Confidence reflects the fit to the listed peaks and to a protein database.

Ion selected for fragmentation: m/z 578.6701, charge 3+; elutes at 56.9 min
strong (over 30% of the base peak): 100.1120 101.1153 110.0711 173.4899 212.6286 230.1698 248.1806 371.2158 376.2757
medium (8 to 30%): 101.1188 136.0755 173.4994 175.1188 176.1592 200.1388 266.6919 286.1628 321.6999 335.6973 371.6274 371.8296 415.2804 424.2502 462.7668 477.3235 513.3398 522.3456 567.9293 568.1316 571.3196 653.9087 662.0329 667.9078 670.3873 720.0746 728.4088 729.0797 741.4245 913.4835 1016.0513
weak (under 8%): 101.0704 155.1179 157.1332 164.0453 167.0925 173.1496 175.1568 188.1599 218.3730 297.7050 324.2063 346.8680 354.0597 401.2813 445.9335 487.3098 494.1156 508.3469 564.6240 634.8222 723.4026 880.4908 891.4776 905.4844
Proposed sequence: [+229.1629]-H[+57.0215]FVALSTNTTK[+229.1629]
Conf.: fairly confident, 90%
Monoisotopic mass: 1732.9878 Da
Mass error: +0.4 ppm
Matched intensity: 39%
Cleavages seen: 7 of 10
Neutral mass: 1732.988 Da
Order taken from the database: S6-T9
Peaks accounted for:
m/z 376.2757: y1
m/z 477.3235: y2
m/z 880.4908: y6
m/z 424.2502: b1
m/z 212.6286: b1^2
m/z 571.3196: b2
m/z 286.1628: b2^2
m/z 670.3873: b3
m/z 335.6973: b3^2
m/z 741.4245: b4
m/z 371.2158: b4^2
m/z 110.0711: imm. H
m/z 230.1698: tag ion

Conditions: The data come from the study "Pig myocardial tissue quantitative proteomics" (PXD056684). Species: Sus scrofa domesticus. Sample details: strain: Large White; material: myocardial tissue. Proteins were subjected to digestion with trypsin. Peptides were fragmented with HCD and the spectra were recorded on Orbitrap Fusion.